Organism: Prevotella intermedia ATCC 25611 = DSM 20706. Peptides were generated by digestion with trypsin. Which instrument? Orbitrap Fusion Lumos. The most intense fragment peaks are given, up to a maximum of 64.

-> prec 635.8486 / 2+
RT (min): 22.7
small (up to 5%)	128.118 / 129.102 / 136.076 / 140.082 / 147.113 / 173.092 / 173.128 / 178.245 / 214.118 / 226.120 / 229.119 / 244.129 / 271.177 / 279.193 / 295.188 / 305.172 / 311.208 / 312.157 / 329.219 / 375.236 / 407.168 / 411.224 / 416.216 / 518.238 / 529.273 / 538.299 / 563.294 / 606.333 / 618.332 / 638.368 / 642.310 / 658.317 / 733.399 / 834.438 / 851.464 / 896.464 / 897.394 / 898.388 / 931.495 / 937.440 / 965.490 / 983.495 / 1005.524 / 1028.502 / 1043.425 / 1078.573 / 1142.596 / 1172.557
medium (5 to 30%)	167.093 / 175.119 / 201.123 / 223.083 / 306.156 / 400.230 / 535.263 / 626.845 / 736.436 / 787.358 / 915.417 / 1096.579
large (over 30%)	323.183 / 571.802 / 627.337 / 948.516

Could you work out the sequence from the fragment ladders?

The precursor is at m/z 635.8486, its charge is 2+, and its neutral mass is 1269.683 Da.

y series, read from the C-terminus, starting from water plus a proton (19.018):
y1 175.119: +156.101 = R
y3 375.236: +200.117 = possibly L/I + S, or T + V
y4 538.299: +163.063 = Y
y6 736.436: +198.137 = perhaps V + V
y7 851.464: +115.028 = D
y8 948.516: +97.052 = P
y9 1142.596: +194.080 = H(+57.02)
Last y ion to whole peptide (MH+): 128.09 = K

Reading from the N-terminal end, the b series starts at a proton (1.007):
b? 323.183: +322.176 = a gap, left open
b? 535.263: +212.080 = possibly D + P
b? 733.399: +198.136 = perhaps V + V
b? 896.464: +163.065 = Y
b? 983.495: +87.031 = S
b? 1096.579: +113.084 = L/I
How far from the last b ion to MH+ minus water? 156.10 = R

Result: KH[Carbamidomethyl]PD<198.136>YSLR, incomplete where a mass is shown. L is written for L/I.

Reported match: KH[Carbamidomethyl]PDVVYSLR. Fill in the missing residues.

- VV: calculated 198.137, observed 198.136
Its calculated mass is 1269.683 Da, and the precursor gives 1269.683.

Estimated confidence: 0.90
Identified fragments: 948.516 -> y8, 571.802 -> y9 2+, 323.183 -> b2, 627.337 -> precursor-NH3 2+, 306.156 -> b2-NH3, 736.436 -> y6, 175.119 -> y1, 535.263 -> b4, 201.123 -> internal SL, 1096.579 -> b9, 626.845 -> precursor-H2O 2+, 538.299 -> y4, 733.399 -> b6, 173.128 -> internal SL-CO, 896.464 -> b7, 375.236 -> y3, 518.238 -> b4-NH3, 851.464 -> y7, 563.294 -> y9-NH3 2+, 136.076 -> immonium Y, 305.172 -> b2-H2O, 983.495 -> b8, 1078.573 -> b9-H2O, 411.224 -> internal PDVV, 271.177 -> y2-NH3, 407.168 -> internal H[Carbamidomethyl]PD, 312.157 -> internal PDV, 295.188 -> a2, 931.495 -> y8-NH3, 1142.596 -> y9, 965.490 -> b8-H2O, 834.438 -> y7-NH3